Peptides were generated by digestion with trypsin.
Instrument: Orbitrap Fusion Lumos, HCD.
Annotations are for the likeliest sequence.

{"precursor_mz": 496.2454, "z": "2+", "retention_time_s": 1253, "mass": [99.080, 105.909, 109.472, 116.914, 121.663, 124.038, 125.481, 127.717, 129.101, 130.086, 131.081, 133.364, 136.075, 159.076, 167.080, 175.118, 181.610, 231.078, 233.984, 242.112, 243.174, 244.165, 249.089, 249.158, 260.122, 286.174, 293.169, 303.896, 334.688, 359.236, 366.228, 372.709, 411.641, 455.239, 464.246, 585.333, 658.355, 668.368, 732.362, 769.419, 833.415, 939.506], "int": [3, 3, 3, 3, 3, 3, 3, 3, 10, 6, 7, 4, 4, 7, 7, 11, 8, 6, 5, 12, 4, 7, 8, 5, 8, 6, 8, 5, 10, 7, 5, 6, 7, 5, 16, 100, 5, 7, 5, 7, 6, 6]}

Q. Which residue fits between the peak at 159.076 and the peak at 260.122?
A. The gap amounts to 101.046; the matching residue is threonine (T) at residue mass 101.048.

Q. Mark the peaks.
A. 175.118 (y1+) | 359.236 (y3+) | 585.333 (y5+) | 293.169 (y5++) | 732.362 (y6+) | 833.415 (y7+) | 159.076 (b2+) | 260.122 (b3+) | 668.368 (y6-CH4SO+) | 769.419 (y7-CH4SO+) | 242.112 (b3-H2O+) | 131.081 (a2+) | 464.246 (prec-CH4SO++) | 231.078 (int. TM[Oxidation]-H2O) | 249.089 (int. TM[Oxidation])

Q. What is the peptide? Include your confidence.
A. SATM[Oxidation]PEAIR (0.99)

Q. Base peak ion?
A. m/z 585.333 corresponds to y5+, i.e. the last 5 residues (PEAIR), charge 1+.

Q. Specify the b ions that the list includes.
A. b2 and b3.